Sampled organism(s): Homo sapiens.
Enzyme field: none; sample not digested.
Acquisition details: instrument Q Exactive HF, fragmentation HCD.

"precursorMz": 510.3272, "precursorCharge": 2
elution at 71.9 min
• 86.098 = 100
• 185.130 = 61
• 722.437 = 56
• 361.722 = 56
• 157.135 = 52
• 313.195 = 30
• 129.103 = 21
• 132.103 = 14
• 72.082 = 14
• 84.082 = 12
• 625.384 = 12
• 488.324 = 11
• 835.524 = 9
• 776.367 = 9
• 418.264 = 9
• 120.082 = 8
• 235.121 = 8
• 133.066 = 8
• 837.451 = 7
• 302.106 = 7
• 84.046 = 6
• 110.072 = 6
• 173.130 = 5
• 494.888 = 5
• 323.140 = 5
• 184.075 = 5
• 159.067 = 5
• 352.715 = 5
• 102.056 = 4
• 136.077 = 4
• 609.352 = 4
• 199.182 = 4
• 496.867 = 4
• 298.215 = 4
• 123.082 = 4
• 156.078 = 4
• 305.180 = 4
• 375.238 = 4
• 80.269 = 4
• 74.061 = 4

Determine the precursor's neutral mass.
The neutral mass is 1018.640 Da, from (m/z − 1.00728) × 2.

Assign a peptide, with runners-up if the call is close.
1. AILPHLRSL (very high, 99%)

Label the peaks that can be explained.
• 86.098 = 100 imm. L/I
• 185.130 = 61 b2
• 722.437 = 56 y6
• 361.722 = 56 y6^2
• 157.135 = 52 a2
• 313.195 = 30 y5^2
• 129.103 = 21 ?
• 132.103 = 14 y1
• 72.082 = 14 ?
• 84.082 = 12 ?
• 625.384 = 12 y5
• 488.324 = 11 y4
• 835.524 = 9 y7
• 776.367 = 9 ?
• 418.264 = 9 y7^2
• 120.082 = 8 ?
• 235.121 = 8 int. PH
• 133.066 = 8 ?
• 837.451 = 7 ?
• 302.106 = 7 ?
• 84.046 = 6 ?
• 110.072 = 6 imm. H
• 173.130 = 5 ?
• 494.888 = 5 ?
• 323.140 = 5 ?
• 184.075 = 5 ?
• 159.067 = 5 ?
• 352.715 = 5 y6-H2O^2
• 102.056 = 4 ?
• 136.077 = 4 ?
• 609.352 = 4 ?
• 199.182 = 4 ?
• 496.867 = 4 ?
• 298.215 = 4 b3
• 123.082 = 4 ?
• 156.078 = 4 ?
• 305.180 = 4 ?
• 375.238 = 4 y3
• 80.269 = 4 ?
• 74.061 = 4 ?

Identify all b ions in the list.
b2 and b3.

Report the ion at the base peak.
Ion imm. L/I is the peak at m/z 86.098: the immonium ion of leucine or isoleucine.

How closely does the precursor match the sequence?
We calculate m/z 510.3217, so the error is +10.9 ppm.

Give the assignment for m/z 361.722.
m/z 361.722 represents y6^2, namely the last 6 residues (PHLRSL), charge 2+.